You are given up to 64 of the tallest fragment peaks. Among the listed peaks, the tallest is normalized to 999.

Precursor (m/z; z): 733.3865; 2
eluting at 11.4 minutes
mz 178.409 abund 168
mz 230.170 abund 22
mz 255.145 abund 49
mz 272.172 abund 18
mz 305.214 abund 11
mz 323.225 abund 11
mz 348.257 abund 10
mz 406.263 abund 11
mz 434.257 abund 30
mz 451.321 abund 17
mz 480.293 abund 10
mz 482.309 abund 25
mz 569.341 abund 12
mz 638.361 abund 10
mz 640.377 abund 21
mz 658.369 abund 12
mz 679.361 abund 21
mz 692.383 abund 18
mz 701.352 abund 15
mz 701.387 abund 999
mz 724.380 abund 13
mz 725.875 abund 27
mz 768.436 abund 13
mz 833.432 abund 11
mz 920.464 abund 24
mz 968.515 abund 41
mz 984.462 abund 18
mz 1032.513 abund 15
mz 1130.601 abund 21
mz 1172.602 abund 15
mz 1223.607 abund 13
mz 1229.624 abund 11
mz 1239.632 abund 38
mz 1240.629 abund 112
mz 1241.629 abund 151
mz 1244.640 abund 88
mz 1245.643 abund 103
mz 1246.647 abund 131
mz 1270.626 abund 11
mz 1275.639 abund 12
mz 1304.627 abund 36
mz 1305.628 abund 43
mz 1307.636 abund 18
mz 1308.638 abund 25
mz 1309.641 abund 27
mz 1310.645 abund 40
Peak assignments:
y2: 272.172
y4: 482.309
y5: 569.341
y6: 640.377
y10: 1032.513
b1: 434.257
b4: 679.361
b7: 984.462
y2-NH3: 255.145
y10-CH4SO: 968.515
b6-CH4SO: 833.432
b7-CH4SO: 920.464
b9-CH4SO: 1130.601
a1: 406.263
parent-CH4SO^2: 701.387
parent-H2O^2: 724.380
whole tag: 305.214
Peptide matches:
1. [TMTpro]-ESSAM[Oxidation]ASPLPR | 90%
Modifications: a TMTpro tag on the N-terminus and oxidation on M5
Chemical formula: C55[13C]7H105N15[15N]2O21S
Monoisotopic mass: 1464.7567 Da
Error: +1.2 ppm
Intensity explained: 53%
Bonds covered: 6 of 10
Organism: Homo sapiens
Stretches of unproven order: S2-A4, P8-L9, P10-R11

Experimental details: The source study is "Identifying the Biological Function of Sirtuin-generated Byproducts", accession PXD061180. Sample origin: Homo sapiens. Digestion enzyme: trypsin. For these measurements the instrument was Orbitrap Fusion Lumos and fragmentation was done by HCD.